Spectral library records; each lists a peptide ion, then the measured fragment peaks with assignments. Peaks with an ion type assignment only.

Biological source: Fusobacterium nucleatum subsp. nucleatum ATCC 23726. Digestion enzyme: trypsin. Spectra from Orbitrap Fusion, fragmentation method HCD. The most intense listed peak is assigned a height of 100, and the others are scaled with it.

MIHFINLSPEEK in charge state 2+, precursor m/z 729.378
  129.103 [48] y1-H2O
  130.086 [21] y1-NH3
  147.113 [37] y1
  217.137 [30] a2
  258.145 [36] y2-H2O
  276.156 [36] y2
  356.146 [27] internal PEE
  364.180 [30] b3-H2O
  382.192 [91] b3
  398.219 [16] internal IHF
  428.251 [19] internal INLS
  502.252 [100] y4
  529.260 [26] b4
  589.284 [33] y5
  607.316 [19] y10^2
  642.343 [13] b5
  816.411 [29] y7
  929.493 [33] y8
  1076.561 [32] y9
How sure: near certain, 99%

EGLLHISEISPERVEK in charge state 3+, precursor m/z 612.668
  147.113 [10] y1
  159.077 [8] a2
  169.061 [5] b2-H2O
  187.072 [17] b2
  199.072 [4] internal SE-H2O
  201.124 [5] internal IS
  217.082 [5] internal SE
  223.156 [18] internal LH-CO
  251.151 [24] internal LH
  258.145 [4] y2-H2O
  300.156 [9] b3
  364.235 [7] internal LLH
  379.215 [27] y6^2
  383.205 [5] internal PER
  422.731 [15] y7^2
  467.226 [7] internal HISE
  522.305 [6] a5
  531.327 [8] y4
  532.289 [27] b5-H2O
  550.300 [16] b5
  587.311 [3] y10^2
  635.390 [5] a6
  645.373 [17] b6-H2O
  660.370 [10] y5
  663.385 [13] b6
  712.382 [10] y12^2
  732.406 [14] b7-H2O
  739.412 [7] y6-H2O
  740.399 [8] y6-NH3
  750.416 [8] b7
  757.422 [100] y6
  826.444 [4] y7-H2O
  827.434 [5] y7-NH3
  844.453 [65] y7
  851.463 [5] a8
  861.448 [36] b8-H2O
  879.459 [24] b8
  957.538 [12] y8
  974.533 [6] b9-H2O
  992.543 [6] b9
  1086.581 [3] y9
  1173.612 [21] y10
  1286.697 [7] y11
How sure: near certain, 99%

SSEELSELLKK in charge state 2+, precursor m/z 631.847
  129.102 [66] y1-H2O
  130.086 [25] y1-NH3
  147.077 [49] a2
  147.113 [41] y1
  157.061 [33] b2-H2O
  175.072 [41] b2
  275.208 [53] y2
  286.104 [57] b3-H2O
  304.115 [20] b3
  330.167 [56] internal ELS
  346.125 [18] internal SEE
  388.293 [32] y3
  433.158 [23] b4
  443.251 [29] internal LSEL
  501.378 [23] y4
  535.810 [22] y9-H2O^2
  717.452 [100] y6
  830.536 [71] y7
  959.578 [50] y8
  1088.621 [25] y9
How sure: near certain, 99%

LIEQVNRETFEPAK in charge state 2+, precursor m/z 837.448
  141.102 [9] internal PA-CO
  147.113 [38] y1
  169.097 [13] internal PA
  199.181 [43] a2
  200.140 [10] y2-H2O
  201.124 [4] y2-NH3
  218.150 [26] y2
  227.176 [23] b2
  228.134 [6] internal QV
  297.193 [7] y3-H2O
  315.203 [100] y3
  356.218 [5] b3
  426.236 [15] y4-H2O
  484.278 [5] b4
  724.366 [8] y12^2
  780.905 [6] y13^2
  828.940 [5] precursor-NH3^2
  982.532 [7] b8
  1055.588 [6] a9
  1083.581 [10] b9
  1091.551 [8] y9
  1190.615 [8] y10
  1202.653 [13] a10
  1230.648 [15] b10
  1318.676 [6] y11
  1331.698 [53] a11
  1359.692 [86] b11
  1447.719 [13] y12
  1499.786 [13] a13
  1527.784 [6] b13
How sure: near certain, 99%

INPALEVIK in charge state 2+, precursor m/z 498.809
  129.102 [22] y1-H2O
  130.086 [17] y1-NH3
  147.113 [36] y1
  200.140 [16] a2
  211.108 [37] b2-NH3
  228.135 [35] b2
  242.187 [4] y2-H2O
  260.197 [23] y2
  282.182 [34] internal PAL
  283.141 [3] internal NPA
  308.161 [4] b3-NH3
  314.172 [14] internal ALE
  342.203 [23] internal LEV
  359.266 [23] y3
  379.198 [9] b4-NH3
  385.245 [51] y7^2
  411.225 [100] internal PALE
  413.240 [16] internal ALEV
  470.299 [6] y4-H2O
  488.309 [22] y4
  492.282 [5] b5-NH3
  510.293 [80] internal PALEV
  601.393 [36] y5
  623.377 [13] internal PALEVI
  672.430 [44] y6
  769.483 [82] y7
  883.524 [5] y8
How sure: near certain, 99%

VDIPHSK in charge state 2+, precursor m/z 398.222
  86.097 [100] immonium L/I
  110.071 [47] immonium H
  129.102 [85] y1-H2O
  130.087 [57] y1-NH3
  147.113 [87] y1
  187.108 [30] a2
  215.103 [34] b2
  234.145 [32] y2
  322.152 [20] internal PHS
  326.172 [7] internal DIP
  348.204 [7] internal IPH
  353.194 [23] y3-H2O
  371.205 [48] y3
  450.247 [29] y4-H2O
  468.258 [100] y4
  581.342 [10] y5
  696.368 [11] y6
How sure: near certain, 99%